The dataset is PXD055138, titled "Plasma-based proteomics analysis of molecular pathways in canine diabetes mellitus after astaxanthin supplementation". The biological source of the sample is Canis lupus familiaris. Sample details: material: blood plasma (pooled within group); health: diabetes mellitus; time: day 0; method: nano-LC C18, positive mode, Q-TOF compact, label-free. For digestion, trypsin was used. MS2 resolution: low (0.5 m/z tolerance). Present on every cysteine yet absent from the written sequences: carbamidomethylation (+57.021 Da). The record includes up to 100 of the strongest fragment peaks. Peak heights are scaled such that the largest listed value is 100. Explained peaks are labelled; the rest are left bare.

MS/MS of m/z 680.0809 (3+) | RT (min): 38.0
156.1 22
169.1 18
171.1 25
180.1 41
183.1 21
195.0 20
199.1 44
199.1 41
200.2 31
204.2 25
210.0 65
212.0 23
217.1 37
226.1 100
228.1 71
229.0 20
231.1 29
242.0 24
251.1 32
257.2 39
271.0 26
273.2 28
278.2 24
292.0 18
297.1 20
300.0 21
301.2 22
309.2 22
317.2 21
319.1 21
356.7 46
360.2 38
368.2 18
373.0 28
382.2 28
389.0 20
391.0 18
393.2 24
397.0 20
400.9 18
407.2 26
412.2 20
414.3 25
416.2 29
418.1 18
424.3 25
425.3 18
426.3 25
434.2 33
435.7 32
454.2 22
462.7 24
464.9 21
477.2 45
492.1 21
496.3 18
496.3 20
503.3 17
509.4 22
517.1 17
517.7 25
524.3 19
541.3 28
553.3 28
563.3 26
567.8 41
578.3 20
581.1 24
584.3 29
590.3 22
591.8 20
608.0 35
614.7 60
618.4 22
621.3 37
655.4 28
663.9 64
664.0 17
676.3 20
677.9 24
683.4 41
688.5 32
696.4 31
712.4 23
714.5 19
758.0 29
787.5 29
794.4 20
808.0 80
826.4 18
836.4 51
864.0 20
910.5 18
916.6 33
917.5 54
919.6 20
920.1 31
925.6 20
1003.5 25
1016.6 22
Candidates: unassigned
Observed mass: 2037.221 Da